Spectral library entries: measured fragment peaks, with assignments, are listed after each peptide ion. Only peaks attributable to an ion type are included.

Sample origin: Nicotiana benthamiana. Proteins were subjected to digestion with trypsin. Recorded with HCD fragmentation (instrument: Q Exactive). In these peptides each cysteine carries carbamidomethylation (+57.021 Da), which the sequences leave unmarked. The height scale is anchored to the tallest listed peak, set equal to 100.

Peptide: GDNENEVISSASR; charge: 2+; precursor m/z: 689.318
173.056	10	b_2
175.119	41	y_1
201.123	9	int(IS)
216.097	14	int(NE-CO)
226.083	9	int(NE-H2O)
244.093	23	int(NE)
287.100	9	b_3
333.188	9	y_3
420.225	15	y_4
507.251	75	y_5
513.164	14	b_5-NH3
620.334	100	y_6
642.203	10	b_6-NH3
719.401	63	y_7
848.450	33	y_8
962.488	54	y_9
1091.536	13	y_10
Assignment confidence: 99%

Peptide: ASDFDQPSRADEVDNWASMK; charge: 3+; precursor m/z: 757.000
159.076	13	b_2
159.091	9	Imm-W
203.066	8	int(SD)
235.107	21	int(DF-CO)
244.092	10	int(DQ)
256.092	27	b_3-H2O
263.101	12	int(DF)
274.101	28	b_3
278.152	9	y_2
365.185	21	y_3
378.130	12	int(DFD)
436.222	12	y_4
736.349	20	y_6
803.367	100	y_14^2
851.372	16	y_7
858.397	11	y_15-H2O^2
858.886	29	y_15-NH3^2
867.392	35	y_15^2
924.909	51	y_16^2
998.449	25	y_17^2
1055.955	34	y_18^2
1079.492	10	y_9
1099.480	9	y_19^2
Assignment confidence: 99%

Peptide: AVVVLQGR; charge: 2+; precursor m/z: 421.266
158.092	5	y_1-NH3
171.113	56	b_2
171.149	30	int(VV-CO)
175.119	21	y_1
199.144	14	int(VV)
232.140	8	y_2
242.151	4	int(LQ)
270.181	19	b_3
343.174	5	y_3-NH3
360.199	18	y_3
456.255	6	y_4-NH3
473.283	88	y_4
572.352	84	y_5
671.420	100	y_6
Assignment confidence: 99%

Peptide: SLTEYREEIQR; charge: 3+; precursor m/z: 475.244
173.128	57	a_2
175.119	9	y_1
201.123	9	b_2
203.102	3	int(TE-CO)
231.097	3	int(TE)
303.177	1	y_2
415.727	1	y_6^2
416.263	3	y_3
469.241	4	prec-H2O^3
488.744	1	y_7-NH3^2
497.259	26	y_7^2
545.302	2	y_4
561.780	12	y_8^2
603.300	2	y_9-H2O^2
603.795	4	y_9-NH3^2
612.304	100	y_9^2
659.841	3	y_10-H2O^2
668.846	3	y_10^2
674.346	4	y_5
813.427	1	y_6-NH3
976.483	3	y_7-NH3
Assignment confidence: 99%

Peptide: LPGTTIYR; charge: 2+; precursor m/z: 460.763
155.081	17	int(PG)
158.093	4	y_1-NH3
175.119	18	y_1
183.149	16	a_2
211.144	5	b_2
256.129	7	int(PGT)
338.184	4	y_2
357.180	5	int(PGTT)
395.216	34	y_7-H2O^2
404.222	88	y_7^2
451.267	8	y_3
552.314	18	y_4
653.362	23	y_5
692.375	8	y_6-H2O
710.384	100	y_6
807.437	44	y_7
Assignment confidence: 99%